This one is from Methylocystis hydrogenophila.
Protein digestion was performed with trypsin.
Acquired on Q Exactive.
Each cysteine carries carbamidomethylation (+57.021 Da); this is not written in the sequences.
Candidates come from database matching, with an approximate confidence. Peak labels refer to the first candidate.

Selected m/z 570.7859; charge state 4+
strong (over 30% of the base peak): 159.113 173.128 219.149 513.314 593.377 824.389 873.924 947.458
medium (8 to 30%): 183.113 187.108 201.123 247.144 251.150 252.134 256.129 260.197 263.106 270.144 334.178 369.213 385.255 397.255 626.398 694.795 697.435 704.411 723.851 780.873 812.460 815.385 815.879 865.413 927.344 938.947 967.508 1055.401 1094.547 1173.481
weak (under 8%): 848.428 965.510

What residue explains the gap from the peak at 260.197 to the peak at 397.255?
The gap comes to 137.058. The residue that fits is histidine (H), residue mass 137.059.

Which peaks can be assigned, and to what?
y2 (260.197); y3 (397.255); y5 (593.377); y8 (965.510); y9 (1094.547); y12++ (723.851); y13++ (780.873); y14++ (824.389); y15++ (873.924); y16++ (947.458); b2 (201.123); y6-NH3 (704.411); y14-H2O++ (815.385); y14-NH3++ (815.879); y15-NH3++ (865.413); y16-NH3++ (938.947); b2-H2O (183.113); b3-H2O (270.144); b4-H2O (369.213); a2 (173.128); internal SV-CO (159.113); internal SV (187.108); internal VF-CO (219.149); internal VF (247.144); internal HL (251.150); internal SVF (334.178)

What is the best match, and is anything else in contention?
  LSSVFVSNTNHEEDQPVHLK (99%)

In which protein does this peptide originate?
Electron transfer flavoprotein-ubiquinone oxidoreductase (F7D13_14670, A0ABX6EK98, Methylocystis rosea), residues 458 to 477 (not unique: other genes encoding it, 1).

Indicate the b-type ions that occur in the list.
b2.